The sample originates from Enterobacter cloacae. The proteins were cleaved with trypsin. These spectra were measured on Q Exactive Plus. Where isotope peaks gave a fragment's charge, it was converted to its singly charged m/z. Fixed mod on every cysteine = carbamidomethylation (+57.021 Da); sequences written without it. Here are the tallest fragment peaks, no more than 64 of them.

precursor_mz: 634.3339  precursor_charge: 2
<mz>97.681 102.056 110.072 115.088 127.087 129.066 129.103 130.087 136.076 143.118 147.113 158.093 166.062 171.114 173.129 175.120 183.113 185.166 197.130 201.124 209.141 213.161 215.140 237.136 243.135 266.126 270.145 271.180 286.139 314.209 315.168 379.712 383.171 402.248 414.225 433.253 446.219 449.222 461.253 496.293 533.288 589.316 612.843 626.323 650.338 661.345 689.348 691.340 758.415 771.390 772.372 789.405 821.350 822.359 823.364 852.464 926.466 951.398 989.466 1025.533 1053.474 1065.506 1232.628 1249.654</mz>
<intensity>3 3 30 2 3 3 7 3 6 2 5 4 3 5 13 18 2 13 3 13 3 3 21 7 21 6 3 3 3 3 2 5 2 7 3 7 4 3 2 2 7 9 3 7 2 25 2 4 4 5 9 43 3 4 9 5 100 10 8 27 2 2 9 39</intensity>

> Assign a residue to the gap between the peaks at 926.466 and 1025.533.
Measured gap 99.067 versus residue mass 99.068: a match to valine (V).

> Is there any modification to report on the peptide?
No modification to report.

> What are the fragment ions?
102.056 a1
110.072 H immonium
143.118 GL-28 internal
158.093 y1-17
171.114 GL internal
175.120 y1
185.166 IV-28 internal
209.141 VH-28 internal
213.161 IV internal
215.140 a2
237.136 VH internal
243.135 b2
266.126 HQ internal
271.180 y2-17
314.209 a3
402.248 y4
461.253 b4-18
533.288 y5
589.316 b5-18
661.345 y6
772.372 y7-17
789.405 y7
926.466 y8
1025.533 y9

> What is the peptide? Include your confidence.
1. EIVHQQMGGLR (prob. 0.99)

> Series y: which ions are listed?
y1, y4, y5, y6, y7, y8 and y9.

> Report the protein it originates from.
Inosine-5'-monophosphate dehydrogenase (guaB, A0A7H8UEE8), residues 429 to 439.

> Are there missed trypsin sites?
The peptide contains none.